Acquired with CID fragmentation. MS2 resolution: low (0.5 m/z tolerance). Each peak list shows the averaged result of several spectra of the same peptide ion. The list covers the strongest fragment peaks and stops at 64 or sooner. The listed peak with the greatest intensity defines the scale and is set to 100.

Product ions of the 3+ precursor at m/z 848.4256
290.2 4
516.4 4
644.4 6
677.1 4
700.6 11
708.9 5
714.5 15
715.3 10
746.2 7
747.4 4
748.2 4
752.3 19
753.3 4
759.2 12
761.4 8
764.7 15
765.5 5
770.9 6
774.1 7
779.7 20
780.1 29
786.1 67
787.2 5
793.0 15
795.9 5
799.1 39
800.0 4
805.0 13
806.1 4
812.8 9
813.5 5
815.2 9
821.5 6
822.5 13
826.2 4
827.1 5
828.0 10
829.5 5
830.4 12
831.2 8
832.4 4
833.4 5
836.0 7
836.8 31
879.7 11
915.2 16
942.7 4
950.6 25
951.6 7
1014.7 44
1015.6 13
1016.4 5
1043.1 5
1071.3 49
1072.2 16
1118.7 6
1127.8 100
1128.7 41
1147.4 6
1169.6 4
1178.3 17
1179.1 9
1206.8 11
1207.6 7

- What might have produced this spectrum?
  - SYPAHTEEDKQIQTEAAQLLTGL, 0.99

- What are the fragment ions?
  700.6 [b12++], 714.5 [b19+++], 786.1 [y8 or b7], 815.2 [y15++ or b14++], 879.7 [y16++ or b15++], 915.2 [y9 or b8], 950.6 [b17++], 1014.7 [b18++], 1071.3 [b19++], 1127.8 [b20++], 1178.3 [b21++], 1206.8 [b22++]

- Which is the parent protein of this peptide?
  Regulator of microtubule dynamics protein 1 (Rmdn1, Q4G069), residues 288 to 310.